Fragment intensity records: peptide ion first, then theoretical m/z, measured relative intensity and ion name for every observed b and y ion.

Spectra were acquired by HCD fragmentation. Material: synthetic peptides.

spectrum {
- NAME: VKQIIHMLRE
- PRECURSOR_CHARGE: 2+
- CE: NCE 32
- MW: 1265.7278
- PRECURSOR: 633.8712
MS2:
	148.060,1.5 y1
	228.171,43.7 b2
	304.162,8.8 y2
	343.176,9.4 y5++
	356.229,42.8 b3
	399.718,4.3 y6++
	417.246,13.2 y3
	456.260,5.2 y7++
	469.313,14.5 b4
	520.289,36.1 y8++
	548.286,34.5 y4
	560.345,9.1 b9++
	582.397,8.8 b5
	584.337,61.9 y9++
	685.345,95.2 y5
	719.456,8.7 b6
	798.429,98.0 y6
	850.497,4.0 b7
	911.513,84.7 y7
	963.581,2.4 b8
	1039.572,100.0 y8
	1167.667,1.8 y9
}

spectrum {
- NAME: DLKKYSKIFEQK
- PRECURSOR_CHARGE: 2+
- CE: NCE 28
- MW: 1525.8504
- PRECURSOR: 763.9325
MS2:
	147.113,94.5 y1
	229.118,100.0 b2
	275.171,22.6 y2
	357.213,7.2 b3
	404.214,5.5 y3
	485.308,16.4 b4
	551.282,22.5 y4
	585.830,13.3 y9++
	626.850,7.2 b10++
	648.372,16.7 b5
	649.877,42.8 y10++
	664.366,63.5 y5
	690.880,29.5 b11++
	735.404,4.6 b6
	792.461,7.7 y6
	863.499,5.3 b7
	879.493,23.5 y7
	976.583,11.7 b8
	1042.557,53.0 y8
	1123.651,7.1 b9
	1170.652,38.5 y9
	1252.694,12.1 b10
}

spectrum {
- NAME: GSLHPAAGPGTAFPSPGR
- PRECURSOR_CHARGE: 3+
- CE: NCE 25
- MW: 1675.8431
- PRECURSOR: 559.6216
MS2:
	145.061,0.2 b2
	175.119,0.6 y1
	257.143,24.0 y5++
	329.193,4.9 y3
	330.677,10.6 y6++
	346.180,0.3 b8++
	394.706,1.0 b9++
	395.204,3.0 b4
	416.225,4.9 y4
	416.719,0.4 y8++
	423.217,2.0 b10++
	445.230,0.5 y9++
	473.741,11.6 b11++
	492.257,0.2 b5
	493.756,1.2 y10++
	509.259,17.4 b12++
	513.278,100.0 y5
	522.267,0.4 y11++
	557.786,0.4 y12++
	563.294,0.7 b6
	582.793,8.4 b13++
	593.304,0.2 y13++
	631.320,0.4 b14++
	634.331,3.0 b7
	641.831,0.6 y14++
	660.346,23.9 y6
	691.352,5.8 b8
	710.360,0.2 y15++
	731.383,6.0 y7
	788.405,0.2 b9
	832.431,0.7 y8
	845.426,3.5 b10
	889.453,1.4 y9
	946.474,3.9 b11
	1017.511,21.5 b12
	1164.580,6.5 b13
	1532.797,0.2 y16
}

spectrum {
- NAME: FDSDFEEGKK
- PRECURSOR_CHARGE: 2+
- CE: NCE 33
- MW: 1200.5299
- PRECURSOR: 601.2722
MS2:
	147.113,28.9 y1
	263.103,75.0 b2
	275.208,7.3 y2
	332.229,26.9 y3
	350.135,10.3 b3
	369.195,6.8 y6++
	461.272,19.3 y4
	465.162,11.7 b4
	470.225,22.6 y8++
	527.738,13.5 y9++
	590.314,24.6 y5
	737.383,45.5 y6
	852.410,28.6 y7
	939.442,100.0 y8
	1054.469,54.7 y9
}